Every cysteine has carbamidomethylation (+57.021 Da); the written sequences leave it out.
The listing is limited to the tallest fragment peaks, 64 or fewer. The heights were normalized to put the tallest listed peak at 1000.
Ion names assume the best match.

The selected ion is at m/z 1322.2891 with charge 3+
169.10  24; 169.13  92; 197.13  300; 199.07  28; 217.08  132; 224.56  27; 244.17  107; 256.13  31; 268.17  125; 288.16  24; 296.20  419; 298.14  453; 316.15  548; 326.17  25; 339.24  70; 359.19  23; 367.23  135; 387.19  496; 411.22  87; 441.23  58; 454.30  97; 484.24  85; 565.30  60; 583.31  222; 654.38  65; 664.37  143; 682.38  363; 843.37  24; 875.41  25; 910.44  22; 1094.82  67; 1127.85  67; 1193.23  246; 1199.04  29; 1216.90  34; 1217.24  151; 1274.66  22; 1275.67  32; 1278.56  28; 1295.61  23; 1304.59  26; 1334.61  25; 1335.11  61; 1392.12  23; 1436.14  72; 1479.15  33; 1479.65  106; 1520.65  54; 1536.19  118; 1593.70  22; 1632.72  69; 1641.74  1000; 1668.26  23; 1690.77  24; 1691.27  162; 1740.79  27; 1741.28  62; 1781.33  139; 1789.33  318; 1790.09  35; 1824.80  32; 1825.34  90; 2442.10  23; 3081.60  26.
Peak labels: 169.10 (AP internal), 169.13 (PV-28 internal), 197.13 (PV internal), 199.07 (b2-18), 217.08 (b2), 244.17 (y2), 268.17 (VAP internal), 288.16 (a3), 296.20 (PVV internal), 298.14 (b3-18), 316.15 (b3), 326.17 (PDL internal), 339.24 (y3-18), 359.19 (a4), 367.23 (VAPV internal), 387.19 (b4), 411.22 (VVPD internal), 454.30 (y4), 484.24 (b5), 565.30 (b6-18), 583.31 (b6), 654.38 (a7), 664.37 (b7-18), 682.38 (b7), 1216.90 (y33^3+), 1217.24 (y33^3+ iso1), 1274.66 (y11), 1275.67 (y11 iso1), 1334.61 (y23^2+), 1335.11 (y23^2+ iso1), 1392.12 (y24^2+), 1479.15 (y26^2+), 1479.65 (y26^2+ iso1), 1632.72 (y29-18^2+), 1641.74 (y29^2+), 1691.27 (y30^2+), 1789.33 (y32^2+)
First choice: DTVAPVVPDLSSDIDTSNFDDLEEDKGEEETFPIPK at M+1
Posterior probability: 0.90
PTMs: none
Intensity explained: 81%
Backbone bonds with an ion: 12 of 35
From protein: Rho-associated protein kinase 1 (ROCK1, Q13464)
Protein positions: 350-385
Protein's organism: Homo sapiens
Order not fixed by the main ion series: D1-T2, P8-L10, I14-D25, K26-F32, P33-I34, P35-K36

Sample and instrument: Organism(s): Homo sapiens. Experimental condition: material: cells; strain: 143B.TK- and its rho0 derivative (mixed); method: SILAC labelling, Q Exactive; silac mix: rho0 cells versus parental 143B.TK- cells. The enzyme used for digestion was trypsin. Fragmentation by HCD.